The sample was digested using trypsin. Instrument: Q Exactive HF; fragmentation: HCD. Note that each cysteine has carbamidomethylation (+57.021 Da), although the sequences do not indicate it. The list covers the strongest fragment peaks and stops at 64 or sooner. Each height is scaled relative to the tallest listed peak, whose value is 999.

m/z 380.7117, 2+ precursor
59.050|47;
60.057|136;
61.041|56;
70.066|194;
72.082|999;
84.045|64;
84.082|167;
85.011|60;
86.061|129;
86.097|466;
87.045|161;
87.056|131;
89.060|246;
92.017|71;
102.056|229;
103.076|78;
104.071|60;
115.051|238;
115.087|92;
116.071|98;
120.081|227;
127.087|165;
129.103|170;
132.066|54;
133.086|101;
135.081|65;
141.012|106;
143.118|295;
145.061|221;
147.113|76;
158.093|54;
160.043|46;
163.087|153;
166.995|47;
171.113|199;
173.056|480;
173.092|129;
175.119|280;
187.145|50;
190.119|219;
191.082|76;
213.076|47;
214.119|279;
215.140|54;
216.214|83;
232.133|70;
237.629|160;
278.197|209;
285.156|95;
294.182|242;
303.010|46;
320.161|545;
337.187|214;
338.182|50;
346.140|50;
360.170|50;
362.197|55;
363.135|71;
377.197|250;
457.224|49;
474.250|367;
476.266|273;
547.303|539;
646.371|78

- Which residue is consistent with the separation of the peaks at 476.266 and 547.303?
  Gap 71.037: alanine (A), residue mass 71.037.

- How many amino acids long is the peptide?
  Residue count: 7.

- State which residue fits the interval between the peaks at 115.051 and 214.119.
  The spacing of 99.068 matches valine (V), whose residue mass is 99.068.

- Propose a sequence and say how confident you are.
  (carb)-AVAVAMR
Confidence in the match: 85%
Other candidates: none in contention

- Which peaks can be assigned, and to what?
  y_1 175.119, y_3 377.197, y_4 476.266, y_5 547.303, y_6 646.371, b_1 115.051, b_2 214.119, b_3 285.156, y_1-NH3 158.093, y_3-NH3 360.170, a_1 87.056, V immonium 72.082

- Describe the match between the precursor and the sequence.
  The m/z should be 380.7103 in theory, so the error is +3.6 ppm.

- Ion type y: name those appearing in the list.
  y1, y3, y4, y5 and y6.

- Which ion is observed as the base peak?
  The peak at m/z 72.082 is the ion V immonium, which here means the immonium ion of valine.

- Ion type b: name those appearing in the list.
  b1, b2 and b3.